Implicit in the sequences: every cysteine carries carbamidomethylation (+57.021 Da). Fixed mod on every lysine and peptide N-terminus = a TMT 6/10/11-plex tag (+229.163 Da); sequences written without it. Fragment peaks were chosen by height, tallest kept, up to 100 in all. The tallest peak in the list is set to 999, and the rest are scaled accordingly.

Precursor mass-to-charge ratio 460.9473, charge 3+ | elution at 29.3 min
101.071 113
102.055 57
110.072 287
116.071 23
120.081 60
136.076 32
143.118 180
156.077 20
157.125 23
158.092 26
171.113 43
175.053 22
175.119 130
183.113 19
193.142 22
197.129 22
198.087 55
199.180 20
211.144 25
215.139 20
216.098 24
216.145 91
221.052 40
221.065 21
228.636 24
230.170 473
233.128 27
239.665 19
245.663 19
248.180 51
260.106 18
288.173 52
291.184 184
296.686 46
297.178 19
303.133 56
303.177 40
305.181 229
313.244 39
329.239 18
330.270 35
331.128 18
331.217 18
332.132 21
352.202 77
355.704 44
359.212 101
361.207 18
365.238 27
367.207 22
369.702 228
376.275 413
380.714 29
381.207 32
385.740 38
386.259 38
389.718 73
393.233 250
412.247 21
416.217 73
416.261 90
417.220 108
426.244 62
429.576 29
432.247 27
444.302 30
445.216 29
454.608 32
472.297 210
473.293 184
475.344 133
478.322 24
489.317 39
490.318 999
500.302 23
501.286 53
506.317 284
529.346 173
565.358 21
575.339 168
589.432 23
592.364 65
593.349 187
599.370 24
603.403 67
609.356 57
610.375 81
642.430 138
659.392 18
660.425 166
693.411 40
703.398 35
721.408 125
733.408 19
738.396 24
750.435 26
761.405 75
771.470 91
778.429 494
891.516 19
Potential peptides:
- YLSQGLNK | high, 99%
Modifications: only the fixed ones | Precursor mass error: +1.6 ppm | Bond coverage: 7 of 7 | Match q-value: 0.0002 | Taxon: Oceanidesulfovibrio marinus | Neutral mass: 1379.820 Da
Fragment matches: 101.071 is imm Q; 136.076 is imm Y; 143.118 is internal GL-CO; 171.113 is internal GL; 198.087 is internal SQ-H2O; 216.098 is internal SQ; 230.170 is cleaved tag; 245.663 is y2 2+; 365.238 is a1; 376.275 is y1; 393.233 is b1; 473.293 is y2-NH3; 478.322 is a2; 490.318 is y2; 506.317 is b2; 565.358 is a3; 575.339 is b3-H2O; 593.349 is b3; 603.403 is y3; 660.425 is y4; 693.411 is a4; 703.398 is b4-H2O; 721.408 is b4; 750.435 is a5; 761.405 is b5-NH3; 778.429 is b5; 891.516 is b6

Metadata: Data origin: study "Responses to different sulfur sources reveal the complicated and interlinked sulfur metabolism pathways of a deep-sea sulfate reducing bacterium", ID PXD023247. Organism(s): Oceanidesulfovibrio marinus. Sample details: run type: fraction series; strain: CS1; material: cells. Digestion protease: trypsin. Run on Q Exactive Plus, fragmented with HCD.